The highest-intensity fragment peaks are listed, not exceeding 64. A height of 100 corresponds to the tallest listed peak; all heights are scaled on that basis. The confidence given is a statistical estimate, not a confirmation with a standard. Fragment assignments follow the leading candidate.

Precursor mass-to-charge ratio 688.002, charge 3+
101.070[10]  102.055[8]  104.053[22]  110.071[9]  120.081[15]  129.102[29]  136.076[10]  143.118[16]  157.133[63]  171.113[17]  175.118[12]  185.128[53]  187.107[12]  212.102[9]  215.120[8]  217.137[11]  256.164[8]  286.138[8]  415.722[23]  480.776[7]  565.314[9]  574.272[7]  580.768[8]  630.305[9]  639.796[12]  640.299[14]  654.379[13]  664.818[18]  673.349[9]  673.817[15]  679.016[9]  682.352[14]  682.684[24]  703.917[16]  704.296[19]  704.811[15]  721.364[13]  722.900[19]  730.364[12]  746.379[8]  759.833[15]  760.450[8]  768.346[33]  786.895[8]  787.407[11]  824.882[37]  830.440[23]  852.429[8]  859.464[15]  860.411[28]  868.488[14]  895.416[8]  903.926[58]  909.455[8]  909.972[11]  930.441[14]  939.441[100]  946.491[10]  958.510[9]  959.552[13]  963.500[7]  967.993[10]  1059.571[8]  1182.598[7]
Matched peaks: immonium Q 101.07; immonium E 102.06; immonium M 104.05; a2+ 157.13; y1+ 175.12; b2+ 185.13; b3+ 256.16; y7++ 415.72; y10++ 574.27; y11++ 639.80; y11++ isotope 640.30; y13-NH3++ 759.83; y13++ 768.35; y14++ 824.88; y7+ 830.44; y15++ 860.41; y16-NH3++ 895.42; y16++ 903.93; y17-H2O++ 930.44; y17++ 939.44
ID: ALASALQEMMADGGAQWRR
Posterior probability: 99%
Close rivals: n/a
PTMs: none
Molecular formula: C86H140N28O27S2
Explained intensity: 51%
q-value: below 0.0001
Stretches of unproven order: A1-L2, Q7-E8, M10-D12, G13-R18

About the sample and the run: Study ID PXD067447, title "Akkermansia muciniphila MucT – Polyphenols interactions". The sample analysed here came from Akkermansia muciniphila ATCC BAA-835. The sample: strain: MucT (ATCC BAA-835); material: cells; medium: basal medium; treatment: vehicle control; time: 12 h. Protease used: trypsin. Run on Orbitrap Exploris 480, fragmented with HCD.